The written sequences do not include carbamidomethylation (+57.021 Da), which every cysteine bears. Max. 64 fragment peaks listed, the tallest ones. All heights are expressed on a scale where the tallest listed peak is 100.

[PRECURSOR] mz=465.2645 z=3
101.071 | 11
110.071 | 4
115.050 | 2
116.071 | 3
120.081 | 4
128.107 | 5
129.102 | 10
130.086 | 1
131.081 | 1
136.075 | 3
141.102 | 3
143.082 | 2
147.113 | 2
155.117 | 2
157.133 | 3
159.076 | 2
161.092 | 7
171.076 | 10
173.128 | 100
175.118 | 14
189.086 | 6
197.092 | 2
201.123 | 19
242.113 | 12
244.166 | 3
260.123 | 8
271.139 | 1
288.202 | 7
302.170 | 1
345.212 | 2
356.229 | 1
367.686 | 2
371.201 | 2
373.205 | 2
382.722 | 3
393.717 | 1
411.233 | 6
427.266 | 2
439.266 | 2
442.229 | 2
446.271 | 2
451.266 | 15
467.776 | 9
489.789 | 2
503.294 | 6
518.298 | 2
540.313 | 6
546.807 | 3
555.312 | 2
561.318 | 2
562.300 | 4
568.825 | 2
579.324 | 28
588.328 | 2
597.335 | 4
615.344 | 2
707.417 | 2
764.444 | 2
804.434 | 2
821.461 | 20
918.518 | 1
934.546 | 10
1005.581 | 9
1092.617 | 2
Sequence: TVTSALK(+114.04)QYLR, almost certain
PTMs: a diglycine remnant of ubiquitin on K7 | Formula: C61H104N18O19 | Calculated monoisotopic mass: 1392.7725 Da | Precursor mass error: -0.6 ppm | Bond coverage: 9 of 10 | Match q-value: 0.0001 | Protein match: Rho GTPase-activating protein 10 (Arhgap10, Q6Y5D8) | Position in protein: 454-464 | Residues the ladder does not order: T1-V2
Peaks accounted for: 175.118 = y1; 288.202 = y2; 451.266 = y3; 579.324 = y4; 821.461 = y5; 411.233 = y5²⁺; 934.546 = y6; 467.776 = y6²⁺; 1005.581 = y7; 503.294 = y7²⁺; 1092.617 = y8; 546.807 = y8²⁺; 597.335 = y9²⁺; 201.123 = b2; 302.170 = b3; 562.300 = y4-NH3; 804.434 = y5-NH3; 588.328 = y9-H2O²⁺; 442.229 = b5-H2O; 555.312 = b6-H2O; 173.128 = a2; 131.081 = internal-SA-CO; 159.076 = internal-SA; 161.092 = internal-TS-CO; 171.076 = internal-TS-H2O; 189.086 = internal-TS; 242.113 = internal-TSA-H2O; 260.123 = internal-TSA; 356.229 = internal-LK(+114.04); 371.201 = internal-K(+114.04)Q; 373.205 = internal-TSAL; 427.266 = internal-ALK(+114.04); 101.071 = imm. Q; 136.075 = imm. Y

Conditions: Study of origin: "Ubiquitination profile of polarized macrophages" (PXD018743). The sample was taken from Mus musculus. Experimental condition: material: macrophages; treatment: lipopolysaccharide; extract: K-ε-GG ubiquitin remnant peptide enrichment. The protease used was trypsin. Instrument = Q Exactive; fragmentation = HCD.